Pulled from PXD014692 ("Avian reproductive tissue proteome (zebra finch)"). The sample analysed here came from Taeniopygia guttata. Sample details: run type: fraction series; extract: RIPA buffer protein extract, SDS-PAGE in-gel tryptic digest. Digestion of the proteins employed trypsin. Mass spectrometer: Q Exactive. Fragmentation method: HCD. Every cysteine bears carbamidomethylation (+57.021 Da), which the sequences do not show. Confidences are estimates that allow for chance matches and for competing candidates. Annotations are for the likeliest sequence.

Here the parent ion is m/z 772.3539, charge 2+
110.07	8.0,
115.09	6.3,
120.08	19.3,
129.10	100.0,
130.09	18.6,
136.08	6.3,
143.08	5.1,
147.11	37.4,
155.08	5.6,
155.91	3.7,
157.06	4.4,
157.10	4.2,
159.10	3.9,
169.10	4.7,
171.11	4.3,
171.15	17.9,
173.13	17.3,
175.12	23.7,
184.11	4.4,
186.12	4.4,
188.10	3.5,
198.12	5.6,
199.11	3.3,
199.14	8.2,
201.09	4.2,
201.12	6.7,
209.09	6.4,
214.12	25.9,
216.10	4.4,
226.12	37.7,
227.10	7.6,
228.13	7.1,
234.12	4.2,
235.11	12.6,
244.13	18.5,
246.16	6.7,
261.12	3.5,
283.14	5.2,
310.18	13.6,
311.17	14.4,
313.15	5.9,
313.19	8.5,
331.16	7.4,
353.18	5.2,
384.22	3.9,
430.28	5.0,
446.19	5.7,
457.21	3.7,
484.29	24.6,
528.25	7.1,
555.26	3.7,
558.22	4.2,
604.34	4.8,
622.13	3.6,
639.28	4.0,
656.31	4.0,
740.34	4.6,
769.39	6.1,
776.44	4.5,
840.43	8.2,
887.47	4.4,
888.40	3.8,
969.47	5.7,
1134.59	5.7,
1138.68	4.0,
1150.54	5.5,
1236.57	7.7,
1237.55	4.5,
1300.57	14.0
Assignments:
129.10 y1-H2O
130.09 y1-NH3
136.08 Y immonium
147.11 y1
226.12 b2-H2O
227.10 b2-NH3
244.13 b2
310.18 y2
313.15 b3-H2O
313.19 int(ALQ)
331.16 b3
384.22 int(ALQA)
446.19 b4
457.21 y3
528.25 y4
639.28 y5-NH3
656.31 y5
769.39 y6
776.44 y7-CH4SO
840.43 y7
888.40 b8
969.47 y8
1236.57 y11-CH4SO
1300.57 y11
Best hit: DKSDEEALQAM[Oxidation]YK (very high, 99%)
Formula: C64H102N16O26S
Calculated monoisotopic mass: 1542.6872 Da
Explained intensity: 50%
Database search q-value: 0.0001
From protein: Tubulin polymerization promoting protein (TPPP, H0Z8T4)
Residues the ladder does not order: D1-K2